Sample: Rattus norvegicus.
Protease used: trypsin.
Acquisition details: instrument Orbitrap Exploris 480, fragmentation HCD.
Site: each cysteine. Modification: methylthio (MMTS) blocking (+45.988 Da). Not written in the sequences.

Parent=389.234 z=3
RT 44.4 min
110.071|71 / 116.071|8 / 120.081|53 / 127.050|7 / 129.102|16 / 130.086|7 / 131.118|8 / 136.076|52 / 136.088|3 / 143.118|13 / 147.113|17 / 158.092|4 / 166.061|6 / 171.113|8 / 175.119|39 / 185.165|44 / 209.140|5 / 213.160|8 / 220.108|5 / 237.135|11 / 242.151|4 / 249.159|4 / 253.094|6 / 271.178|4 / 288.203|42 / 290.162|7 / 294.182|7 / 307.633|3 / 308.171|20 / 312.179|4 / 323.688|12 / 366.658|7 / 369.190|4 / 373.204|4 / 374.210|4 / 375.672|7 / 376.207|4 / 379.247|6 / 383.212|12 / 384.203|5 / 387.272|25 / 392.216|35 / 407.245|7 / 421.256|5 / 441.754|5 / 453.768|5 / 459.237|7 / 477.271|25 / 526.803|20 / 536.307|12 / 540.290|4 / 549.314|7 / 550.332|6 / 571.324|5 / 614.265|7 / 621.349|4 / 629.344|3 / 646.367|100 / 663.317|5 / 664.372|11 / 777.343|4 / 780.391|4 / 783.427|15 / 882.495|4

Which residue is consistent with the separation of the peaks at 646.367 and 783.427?
The separation is 137.060, consistent with histidine (H) at residue mass 137.059.

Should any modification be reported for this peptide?
No modifications to list.

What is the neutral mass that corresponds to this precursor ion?
First m/z − 1.00728, then × 3: 1164.680 Da.

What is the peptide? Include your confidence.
{"IVAVHPQFVR": "confident"}

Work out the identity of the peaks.
110.07 (immonium H) | 120.08 (immonium F) | 143.12 (internal VA-CO) | 158.09 (y1-NH3) | 171.11 (internal VA) | 175.12 (y1) | 185.17 (a2) | 209.14 (internal VH-CO) | 213.16 (b2) | 237.14 (internal VH) | 308.17 (internal AVH) | 323.69 (y5++) | 392.22 (y6++) | 421.26 (y3) | 441.75 (y7++) | 477.27 (y8++) | 526.80 (y9++) | 549.31 (y4) | 629.34 (y5-NH3) | 646.37 (y5) | 783.43 (y6) | 882.50 (y7)

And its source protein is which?
Vacuolar protein sorting-associated protein 41 homolog (Vps41, A0A8I5ZWM9), residues 145 to 154 (not unique: other genes encoding it, 1).

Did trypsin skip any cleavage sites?
It has none.